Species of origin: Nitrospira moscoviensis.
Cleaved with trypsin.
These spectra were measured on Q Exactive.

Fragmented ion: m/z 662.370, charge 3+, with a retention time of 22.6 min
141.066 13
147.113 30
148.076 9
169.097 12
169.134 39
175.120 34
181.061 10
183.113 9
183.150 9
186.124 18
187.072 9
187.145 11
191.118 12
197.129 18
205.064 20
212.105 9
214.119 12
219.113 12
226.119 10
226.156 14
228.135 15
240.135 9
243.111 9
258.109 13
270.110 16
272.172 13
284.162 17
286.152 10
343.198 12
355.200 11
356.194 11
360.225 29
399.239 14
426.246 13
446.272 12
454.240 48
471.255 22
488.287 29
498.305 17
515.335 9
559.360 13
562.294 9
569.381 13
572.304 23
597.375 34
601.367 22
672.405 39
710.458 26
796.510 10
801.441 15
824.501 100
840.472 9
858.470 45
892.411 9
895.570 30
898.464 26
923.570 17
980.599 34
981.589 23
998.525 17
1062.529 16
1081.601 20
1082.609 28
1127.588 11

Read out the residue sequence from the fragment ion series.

Precursor record: m/z 662.370 | charge 3+ | neutral mass 1984.088 Da.

y series, reading in from the C-terminus, initial value water plus a proton (19.018):
y1 147.113: +128.095 = K
y3 360.225: +213.112 = a mass that would fit G + R, or N + V
y4 488.287: +128.062 = Q
y5 601.367: +113.080 = L/I
y6 672.405: +71.038 = A
y(n) 858.470: +186.065 = a mass that would fit W, or A + D, or E + G
y(n) 1062.529: +204.059 = a mass that would fit G + M(+15.99)
Step from the last y ion to MH+: 922.57 = a gap of unknown composition

b ladder from the N-terminus, baseline proton = 1.007:
b(n) 399.239: +398.232 = a gap of unknown composition
b(n) 498.305: +99.066 = V
b(n) 597.375: +99.070 = V
b(n) 710.458: +113.083 = L/I
b(n) 824.501: +114.043 = N
b(n) 923.570: +99.069 = V
b(n) 980.599: +57.029 = G

Given the precursor mass, the b ion at 980.599 and the y ion at 858.470 break bonds that are 147.03 apart: M(+15.99)

Putting the steps together: [398.232]VVLNVGM(ox)[186.065]ALQ[213.112]K. This is not a full sequence. Leu and Ile weigh the same, so both are written L.

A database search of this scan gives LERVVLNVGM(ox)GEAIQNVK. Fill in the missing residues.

398.232 Da is LER, whose residues add up to 398.228.
186.065 Da is GE, whose residues add up to 186.064.
213.112 Da is NV, whose residues add up to 213.111.
Peptide mass: 1984.078 Da (calculated).

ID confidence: almost certain, 99%
Fragment annotation: y1 = 147.113; y3 = 360.225; y4 = 488.287; y5 = 601.367; y6 = 672.405; y8 = 858.470; y10 = 1062.529; b3 = 399.239; b4 = 498.305; b5 = 597.375; b6 = 710.458; b7 = 824.501; b8 = 923.570; b9 = 980.599; y3-NH3 = 343.198; y4-NH3 = 471.255; y10-CH4SO = 998.525; b3-H2O(2+) = 191.118; a5 = 569.381; a7 = 796.510; a8 = 895.570; int(NV-CO) = 186.124; int(GE) = 187.072; int(GM(ox)) = 205.064; int(NV) = 214.119; int(LN) = 228.135; int(QN) = 243.111; int(GEA) = 258.109; int(IQN) = 356.194
Further peaks fit a co-eluting peptide: REPAPPKEPGDM(ox)IKPPDNVLASLR [z=4] - y1 = 175.120; b2 = 286.152; y4 = 446.272; b4 = 454.240; y5 = 559.360; y10 = 1081.601